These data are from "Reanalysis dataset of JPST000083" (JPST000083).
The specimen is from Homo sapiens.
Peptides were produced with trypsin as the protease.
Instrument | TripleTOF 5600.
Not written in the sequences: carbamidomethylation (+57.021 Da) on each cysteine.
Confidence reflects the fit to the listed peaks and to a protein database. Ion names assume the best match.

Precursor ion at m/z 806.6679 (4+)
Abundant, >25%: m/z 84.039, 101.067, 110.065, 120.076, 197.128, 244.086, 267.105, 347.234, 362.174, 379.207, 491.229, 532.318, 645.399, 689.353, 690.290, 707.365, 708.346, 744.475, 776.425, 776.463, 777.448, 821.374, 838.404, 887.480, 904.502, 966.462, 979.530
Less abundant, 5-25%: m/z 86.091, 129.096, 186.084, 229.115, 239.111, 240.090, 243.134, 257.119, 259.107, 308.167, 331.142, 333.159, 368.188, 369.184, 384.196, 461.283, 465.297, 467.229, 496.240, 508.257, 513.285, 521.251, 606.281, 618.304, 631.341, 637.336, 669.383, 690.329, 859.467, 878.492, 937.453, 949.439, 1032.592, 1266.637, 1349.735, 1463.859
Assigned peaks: {"y(3)": 347.23, "y(4)": 461.28, "y(5)": 532.32, "y(6)": 645.40, "y(8)": 904.50, "b(4)": 491.23, "b(6)": 690.33, "y(8)-NH3": 887.48, "a(2)": 197.13, "int(QFG)": 333.16, "int(THLD)": 467.23, "int(LHEQ)": 508.26}
Call: (pyro)-QLHEQAM(ox)QFGQLLTHLDTTQQMIANSLK (confidence 70%); alternatively (pyro)-QLHEQAMQFGQLLTHLDTTQQM(ox)IANSLK (confidence 10%); alternatively (pyro)-QLHEQAMQFGQLLTH(ox)LDTTQQMIANSLK (confidence 5%)
Organism: Homo sapiens
Measured neutral mass: 3222.642 Da